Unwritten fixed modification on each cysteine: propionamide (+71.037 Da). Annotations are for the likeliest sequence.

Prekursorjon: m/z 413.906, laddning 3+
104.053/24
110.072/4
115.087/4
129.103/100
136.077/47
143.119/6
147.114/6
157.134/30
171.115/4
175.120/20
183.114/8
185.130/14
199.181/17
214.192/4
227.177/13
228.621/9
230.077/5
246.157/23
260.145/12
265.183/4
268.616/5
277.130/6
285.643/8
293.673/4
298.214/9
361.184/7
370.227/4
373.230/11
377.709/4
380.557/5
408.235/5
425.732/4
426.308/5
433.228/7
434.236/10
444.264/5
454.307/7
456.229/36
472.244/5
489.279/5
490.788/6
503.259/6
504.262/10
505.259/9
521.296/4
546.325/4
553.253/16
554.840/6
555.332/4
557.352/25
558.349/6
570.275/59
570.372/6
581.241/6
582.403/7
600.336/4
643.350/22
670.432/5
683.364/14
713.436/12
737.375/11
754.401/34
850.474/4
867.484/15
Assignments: 175.120 is y1 | 456.229 is y4 | 228.621 is y4++ | 570.275 is y5 | 285.643 is y5++ | 683.364 is y6 | 754.401 is y7 | 377.709 is y7++ | 867.484 is y8 | 490.788 is y9++ | 554.840 is y10++ | 370.227 is y10+++ | 260.145 is b2 | 373.230 is b3 | 557.352 is b5 | 670.432 is b6 | 553.253 is y5-NH3 | 277.130 is y5-NH3++ | 737.375 is y7-NH3 | 425.732 is y8-NH3++ | 546.325 is y10-NH3++ | 408.235 is parent-NH3+++ | 157.134 is int(LA-CO) | 185.130 is int(LA) | 199.181 is int(IL-CO) | 227.177 is int(IL) | 298.214 is int(ILA) | 426.308 is int(KILA) | 104.053 is immonium M | 110.072 is immonium H
Plausible peptides: {"MKILAINGSHR": "very high"}
PTMs: none
Molecular formula: C53H94N18O14S
Intensity explained: 54%
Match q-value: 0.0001
Protein: Flavodoxin family protein (GFC01_00905, A0A6N7ILK0)
Residues: 1-11
Stretches of unproven order: G8-H10

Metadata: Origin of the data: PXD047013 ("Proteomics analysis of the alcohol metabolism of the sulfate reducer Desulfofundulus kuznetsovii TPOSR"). Species: Desulfofundulus sp. TPOSR. Sample conditions: strain: TPOSR (DSM 110707); genome: GCF_011393055.1; material: cells; treatment: lactate (20 mM) as electron donor; time: mid-exponential phase. Digestion of the proteins employed trypsin. The peptide ions were fragmented by HCD; the mass spectrometer was Orbitrap Exploris 480.